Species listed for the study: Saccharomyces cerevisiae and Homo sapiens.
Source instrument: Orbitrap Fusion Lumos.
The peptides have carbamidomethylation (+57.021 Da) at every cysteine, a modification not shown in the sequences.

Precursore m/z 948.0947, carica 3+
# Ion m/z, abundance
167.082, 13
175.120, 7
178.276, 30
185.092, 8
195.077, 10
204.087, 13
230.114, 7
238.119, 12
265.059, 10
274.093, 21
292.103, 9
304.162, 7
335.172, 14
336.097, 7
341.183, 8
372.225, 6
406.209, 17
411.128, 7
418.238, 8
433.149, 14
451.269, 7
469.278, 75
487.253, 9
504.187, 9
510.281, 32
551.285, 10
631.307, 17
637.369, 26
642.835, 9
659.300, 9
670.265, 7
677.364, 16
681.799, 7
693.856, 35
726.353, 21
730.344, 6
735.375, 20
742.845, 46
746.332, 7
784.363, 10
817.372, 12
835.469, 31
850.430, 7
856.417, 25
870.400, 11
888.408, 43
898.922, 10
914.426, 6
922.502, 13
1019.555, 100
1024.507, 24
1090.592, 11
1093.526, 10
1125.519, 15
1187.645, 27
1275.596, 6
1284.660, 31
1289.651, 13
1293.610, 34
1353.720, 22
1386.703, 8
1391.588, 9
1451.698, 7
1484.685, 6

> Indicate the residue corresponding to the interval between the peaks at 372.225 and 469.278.
The spacing of 97.053 matches proline (P), whose residue mass is 97.053.

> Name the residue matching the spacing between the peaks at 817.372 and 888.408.
For a gap of 71.036, the match is alanine (A), with residue mass 71.037.

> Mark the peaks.
372.23: y3 +PQK, 469.28: y4 +P, 637.37: y6 +PA, 835.47: y8 +PT, 418.24: y8^2, 922.50: y9 +S, 1019.56: y10 +P, 510.28: y10^2, 1090.59: y11 +A, 1187.65: y12 +P, 1451.70: y14 +PS[Phospho], 726.35: y14^2, 659.30: b6, 746.33: b7 +S, 817.37: b8 +A, 888.41: b9 +A, 1391.59: b14, 451.27: y4-18, 1353.72: y14-98, 677.36: y14-98^2, 870.40: b9-18, 1125.52: b12-98, 1293.61: b14-98, 631.31: a6, 167.08: int(PS-18), 185.09: int(PS), 230.11: int(SAA), 265.06: int(S[Phospho]P), 336.10: int(PAS[Phospho]), 433.15: int(PAS[Phospho]P), 504.19: int(PAS[Phospho]PA), 551.29: int(PAPSPT)

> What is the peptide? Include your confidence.
ASNEKESAAPAS[Phospho]PAPS[Phospho]PAPSPTPAPPQK - very high

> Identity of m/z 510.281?
The identity of the m/z 510.281 peak is y10^2: the last 10 residues (PSPTPAPPQK), charge 2+.

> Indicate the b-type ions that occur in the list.
b6, b7, b8, b9 and b14.

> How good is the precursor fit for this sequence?
That is an error of 0.0 ppm, since the calculated m/z is 948.0947.